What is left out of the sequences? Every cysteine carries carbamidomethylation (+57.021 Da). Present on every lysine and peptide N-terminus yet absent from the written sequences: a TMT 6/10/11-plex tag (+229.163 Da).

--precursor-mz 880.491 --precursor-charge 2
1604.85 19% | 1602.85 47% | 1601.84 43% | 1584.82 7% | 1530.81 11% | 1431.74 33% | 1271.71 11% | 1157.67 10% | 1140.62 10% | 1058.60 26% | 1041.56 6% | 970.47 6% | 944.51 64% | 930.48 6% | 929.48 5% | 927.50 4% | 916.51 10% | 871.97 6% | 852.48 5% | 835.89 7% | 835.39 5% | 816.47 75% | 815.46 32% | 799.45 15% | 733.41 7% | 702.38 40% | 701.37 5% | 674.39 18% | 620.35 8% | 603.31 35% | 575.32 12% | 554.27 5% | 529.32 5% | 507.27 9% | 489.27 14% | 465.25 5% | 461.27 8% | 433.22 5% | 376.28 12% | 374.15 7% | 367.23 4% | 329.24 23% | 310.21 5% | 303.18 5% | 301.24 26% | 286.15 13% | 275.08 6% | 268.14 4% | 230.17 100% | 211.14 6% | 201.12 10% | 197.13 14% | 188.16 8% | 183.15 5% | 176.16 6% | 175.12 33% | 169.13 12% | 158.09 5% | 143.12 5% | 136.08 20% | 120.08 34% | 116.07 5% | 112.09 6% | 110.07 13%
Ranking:
1) VCNVLEPVLGFQR (firm, 99%)
Mods: only the fixed ones
Formula: C76[13C]4H131N20[15N]O21S
Matched intensity: 72%
Backbone bonds with an ion: 11 of 12
Precursor neutral mass: 1758.967 Da
Assigned peaks:
imm. R-NH3 112.09
imm. F 120.08
y1-NH3+ 158.09
int PV-CO 169.13
y1+ 175.12
int PV 197.13
cleaved tag 230.17
int CN 275.08
y2-NH3+ 286.15
a1+ 301.24
y2+ 303.18
int PVL 310.21
b1+ 329.24
int PVLG 367.23
int CNV 374.15
y3-NH3+ 433.22
a2+ 461.27
b2+ 489.27
y4+ 507.27
a3+ 575.32
b3+ 603.31
y5+ 620.35
a4+ 674.39
b4+ 702.38
y7-NH3+ 799.45
b5+ 815.46
y7+ 816.47
prec-NH3++ 871.97
a6+ 916.51
b6+ 944.51
b7+ 1041.56
y9+ 1058.60
b8+ 1140.62
y10+ 1157.67
y11+ 1271.71
y12+ 1431.74

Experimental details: The sample was prepared from Drosophila melanogaster. Conditions of this sample: material: embryos; time: 18-24 h after egg laying; extract: anti-HA immunoprecipitation; mixed conditions: BRWD3-HA IP and Oregon-R control IP, 3 replicates each. Digestion of the proteins employed trypsin. The fragmentation method was HCD, and the measurements were made on Orbitrap Fusion.